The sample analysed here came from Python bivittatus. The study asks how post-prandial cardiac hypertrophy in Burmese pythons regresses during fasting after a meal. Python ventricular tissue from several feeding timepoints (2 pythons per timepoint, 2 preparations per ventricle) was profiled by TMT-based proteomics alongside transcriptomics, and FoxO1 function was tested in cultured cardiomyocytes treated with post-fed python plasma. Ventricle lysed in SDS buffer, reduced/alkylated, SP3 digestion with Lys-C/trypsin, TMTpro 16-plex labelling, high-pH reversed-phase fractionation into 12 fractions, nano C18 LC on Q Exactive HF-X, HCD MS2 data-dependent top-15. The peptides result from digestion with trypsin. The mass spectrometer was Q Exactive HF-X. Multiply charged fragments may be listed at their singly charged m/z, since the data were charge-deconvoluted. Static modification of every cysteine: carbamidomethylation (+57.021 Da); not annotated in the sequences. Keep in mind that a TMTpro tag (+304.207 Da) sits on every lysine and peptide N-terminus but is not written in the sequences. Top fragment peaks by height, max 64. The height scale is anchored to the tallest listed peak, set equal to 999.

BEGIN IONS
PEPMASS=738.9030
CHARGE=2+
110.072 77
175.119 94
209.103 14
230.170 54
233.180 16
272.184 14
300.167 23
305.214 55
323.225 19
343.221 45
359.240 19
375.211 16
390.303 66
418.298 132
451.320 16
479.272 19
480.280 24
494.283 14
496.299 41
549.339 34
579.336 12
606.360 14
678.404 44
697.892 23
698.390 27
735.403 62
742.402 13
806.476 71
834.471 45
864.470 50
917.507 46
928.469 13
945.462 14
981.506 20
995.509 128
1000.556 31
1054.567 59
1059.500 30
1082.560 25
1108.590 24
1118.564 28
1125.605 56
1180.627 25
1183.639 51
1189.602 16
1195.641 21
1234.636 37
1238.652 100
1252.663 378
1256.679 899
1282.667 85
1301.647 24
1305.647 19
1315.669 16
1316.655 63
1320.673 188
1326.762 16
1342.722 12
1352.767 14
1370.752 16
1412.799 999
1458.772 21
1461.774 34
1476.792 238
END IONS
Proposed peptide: IMGEVM[Oxidation]HALR
P(correct): 90%
Explained intensity: 30%
Cleavages seen: 9 of 9
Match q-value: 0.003
Taxon: Python bivittatus
Precursor neutral mass: 1475.791 Da
Peak labels:
y1 175.12
y3 359.24
y4 496.30
y6 742.40
y8 928.47
y9 1059.50
b1 418.30
b2 549.34
b3 606.36
b4 735.40
b5 834.47
b6 981.51
b7 1118.56
b8 1189.60
y4-17 479.27
y5-64 579.34
y6-64 678.40
y8-64 864.47
y9-64 995.51
b6-64 917.51
b7-64 1054.57
b8-64 1125.61
a1 390.30
a5 806.48
precursor 1476.79
imm. H 110.07
intact tag 305.21